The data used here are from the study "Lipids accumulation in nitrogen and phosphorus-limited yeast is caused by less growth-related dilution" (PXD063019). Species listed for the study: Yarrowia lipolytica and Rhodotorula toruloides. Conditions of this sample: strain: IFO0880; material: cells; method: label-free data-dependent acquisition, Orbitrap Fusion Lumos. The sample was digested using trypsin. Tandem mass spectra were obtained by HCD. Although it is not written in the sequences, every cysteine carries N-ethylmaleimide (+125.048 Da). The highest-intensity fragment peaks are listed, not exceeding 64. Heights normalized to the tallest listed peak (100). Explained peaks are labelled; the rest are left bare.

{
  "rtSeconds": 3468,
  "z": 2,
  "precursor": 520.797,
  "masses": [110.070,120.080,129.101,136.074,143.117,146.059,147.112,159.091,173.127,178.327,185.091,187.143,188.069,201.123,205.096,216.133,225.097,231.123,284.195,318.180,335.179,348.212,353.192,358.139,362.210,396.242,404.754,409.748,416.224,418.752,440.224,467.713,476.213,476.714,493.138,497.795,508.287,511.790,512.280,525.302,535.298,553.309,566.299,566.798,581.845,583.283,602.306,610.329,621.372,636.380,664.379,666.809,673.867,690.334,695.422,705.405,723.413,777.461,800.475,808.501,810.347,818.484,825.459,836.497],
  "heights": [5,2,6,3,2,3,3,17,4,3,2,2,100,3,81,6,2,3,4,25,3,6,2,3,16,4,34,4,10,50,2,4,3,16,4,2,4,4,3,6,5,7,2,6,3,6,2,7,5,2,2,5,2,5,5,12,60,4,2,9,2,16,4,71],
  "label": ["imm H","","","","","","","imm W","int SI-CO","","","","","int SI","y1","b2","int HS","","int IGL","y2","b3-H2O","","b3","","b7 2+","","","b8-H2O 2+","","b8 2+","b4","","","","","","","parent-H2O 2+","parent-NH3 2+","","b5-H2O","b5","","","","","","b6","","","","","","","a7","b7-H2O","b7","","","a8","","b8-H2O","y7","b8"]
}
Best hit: SKHSIGLIW, probability 99%
PTMs: none; Calculated monoisotopic mass: 1039.5815 Da; Share of listed intensity explained: 61%; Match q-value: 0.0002; Protein match: Small ribosomal subunit protein uS2 (FGENESH: predicted gene_3.346, A0A061AVR2); Termini: one end was not made by the enzyme; Order not fixed by the main ion series: S1-K2